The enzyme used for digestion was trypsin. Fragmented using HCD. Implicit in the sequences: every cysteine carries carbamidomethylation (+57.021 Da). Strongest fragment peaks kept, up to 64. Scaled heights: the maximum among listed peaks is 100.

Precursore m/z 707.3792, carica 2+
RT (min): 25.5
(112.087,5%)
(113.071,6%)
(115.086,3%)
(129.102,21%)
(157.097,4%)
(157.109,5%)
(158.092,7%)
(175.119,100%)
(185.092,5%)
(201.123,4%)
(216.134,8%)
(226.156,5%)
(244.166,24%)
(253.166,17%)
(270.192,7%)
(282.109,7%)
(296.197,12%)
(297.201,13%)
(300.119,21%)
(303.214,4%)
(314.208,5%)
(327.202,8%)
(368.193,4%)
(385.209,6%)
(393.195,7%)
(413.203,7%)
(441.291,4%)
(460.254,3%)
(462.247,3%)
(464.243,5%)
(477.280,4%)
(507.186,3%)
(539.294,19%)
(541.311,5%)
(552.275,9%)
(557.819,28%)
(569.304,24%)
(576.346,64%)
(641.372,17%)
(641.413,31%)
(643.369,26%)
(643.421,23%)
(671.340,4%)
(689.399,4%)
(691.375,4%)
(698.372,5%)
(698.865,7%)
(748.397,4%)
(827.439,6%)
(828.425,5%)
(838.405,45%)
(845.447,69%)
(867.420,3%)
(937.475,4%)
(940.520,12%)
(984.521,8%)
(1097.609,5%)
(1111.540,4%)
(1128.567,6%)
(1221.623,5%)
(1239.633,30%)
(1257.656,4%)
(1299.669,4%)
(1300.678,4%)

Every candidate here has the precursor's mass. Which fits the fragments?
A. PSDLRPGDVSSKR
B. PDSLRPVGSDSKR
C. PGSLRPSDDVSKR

A, peptide PSDLRPGDVSSKR.

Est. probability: 99%
Annotated peaks: [(112.087, "imm R-NH3"), (157.097, "a_2"), (157.109, "y_1-H2O"), (158.092, "y_1-NH3"), (175.119, "y_1"), (185.092, "b_2"), (216.134, "internal-SK"), (270.192, "internal-LR"), (282.109, "b_3-H2O"), (300.119, "b_3"), (303.214, "y_2"), (385.209, "a_4"), (413.203, "b_4"), (460.254, "y_4-NH3"), (477.280, "y_4"), (541.311, "a_5"), (552.275, "b_5-NH3"), (557.819, "y_10++"), (569.304, "b_5"), (576.346, "y_5"), (691.375, "y_6"), (698.372, "p-H2O++"), (698.865, "p-NH3++"), (748.397, "y_7"), (827.439, "y_8-H2O"), (828.425, "y_8-NH3"), (838.405, "b_8"), (845.447, "y_8"), (937.475, "b_9"), (984.521, "y_9-NH3"), (1097.609, "y_10-NH3"), (1111.540, "b_11"), (1221.623, "b_12-H2O"), (1239.633, "b_12"), (1299.669, "y_12-NH3"), (1300.678, "y_12-NH3 M+1")]